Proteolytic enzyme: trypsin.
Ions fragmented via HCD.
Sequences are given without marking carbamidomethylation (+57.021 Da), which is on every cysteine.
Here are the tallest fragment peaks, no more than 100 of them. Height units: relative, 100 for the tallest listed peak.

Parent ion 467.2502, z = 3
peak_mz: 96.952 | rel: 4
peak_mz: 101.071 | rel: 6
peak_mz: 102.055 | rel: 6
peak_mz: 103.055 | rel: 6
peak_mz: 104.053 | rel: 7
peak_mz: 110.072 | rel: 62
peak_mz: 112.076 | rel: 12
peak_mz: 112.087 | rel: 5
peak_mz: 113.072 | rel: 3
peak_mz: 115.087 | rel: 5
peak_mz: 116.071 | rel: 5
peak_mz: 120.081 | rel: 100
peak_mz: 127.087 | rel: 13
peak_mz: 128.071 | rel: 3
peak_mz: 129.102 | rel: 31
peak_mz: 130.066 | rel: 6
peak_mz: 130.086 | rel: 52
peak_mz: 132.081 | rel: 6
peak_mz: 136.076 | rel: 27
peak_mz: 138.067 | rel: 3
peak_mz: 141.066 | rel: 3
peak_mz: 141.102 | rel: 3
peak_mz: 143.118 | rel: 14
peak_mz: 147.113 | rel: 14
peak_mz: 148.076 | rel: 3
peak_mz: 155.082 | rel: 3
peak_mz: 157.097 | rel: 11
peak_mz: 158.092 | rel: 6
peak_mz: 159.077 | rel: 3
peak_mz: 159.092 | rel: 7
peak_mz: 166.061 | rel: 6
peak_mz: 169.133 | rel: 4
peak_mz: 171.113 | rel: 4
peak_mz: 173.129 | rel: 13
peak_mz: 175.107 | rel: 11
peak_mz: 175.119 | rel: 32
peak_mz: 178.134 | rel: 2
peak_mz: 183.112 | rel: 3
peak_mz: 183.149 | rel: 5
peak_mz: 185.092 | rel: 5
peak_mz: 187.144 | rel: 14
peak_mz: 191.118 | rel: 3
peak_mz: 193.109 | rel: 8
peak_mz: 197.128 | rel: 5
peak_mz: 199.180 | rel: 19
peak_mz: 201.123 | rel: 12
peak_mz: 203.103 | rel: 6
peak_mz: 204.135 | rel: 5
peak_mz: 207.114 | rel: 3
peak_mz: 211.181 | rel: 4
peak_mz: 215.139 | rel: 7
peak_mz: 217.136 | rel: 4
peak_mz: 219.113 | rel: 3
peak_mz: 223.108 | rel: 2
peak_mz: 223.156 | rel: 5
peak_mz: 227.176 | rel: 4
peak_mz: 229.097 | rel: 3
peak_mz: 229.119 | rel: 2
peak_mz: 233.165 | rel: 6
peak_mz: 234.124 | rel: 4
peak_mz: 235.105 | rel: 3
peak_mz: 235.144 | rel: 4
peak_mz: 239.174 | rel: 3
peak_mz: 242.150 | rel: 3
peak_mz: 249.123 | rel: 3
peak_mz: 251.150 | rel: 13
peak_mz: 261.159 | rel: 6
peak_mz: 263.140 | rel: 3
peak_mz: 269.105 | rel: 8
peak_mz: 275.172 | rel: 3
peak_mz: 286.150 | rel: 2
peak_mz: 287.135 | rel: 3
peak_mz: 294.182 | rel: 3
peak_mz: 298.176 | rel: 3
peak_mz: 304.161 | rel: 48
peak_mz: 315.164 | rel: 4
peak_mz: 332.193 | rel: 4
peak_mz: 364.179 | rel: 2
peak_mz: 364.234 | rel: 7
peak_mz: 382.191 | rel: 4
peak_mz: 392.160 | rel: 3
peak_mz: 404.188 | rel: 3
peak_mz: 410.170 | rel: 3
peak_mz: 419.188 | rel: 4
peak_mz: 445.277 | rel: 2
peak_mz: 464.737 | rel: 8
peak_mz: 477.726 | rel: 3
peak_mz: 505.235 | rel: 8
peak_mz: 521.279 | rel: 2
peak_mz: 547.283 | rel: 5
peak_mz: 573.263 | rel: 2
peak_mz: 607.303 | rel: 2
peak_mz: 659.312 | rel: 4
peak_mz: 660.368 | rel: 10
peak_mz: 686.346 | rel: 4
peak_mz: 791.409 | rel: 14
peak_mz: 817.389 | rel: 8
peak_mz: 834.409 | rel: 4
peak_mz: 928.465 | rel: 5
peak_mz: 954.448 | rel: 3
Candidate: unassigned
Neutral mass: 1398.729 Da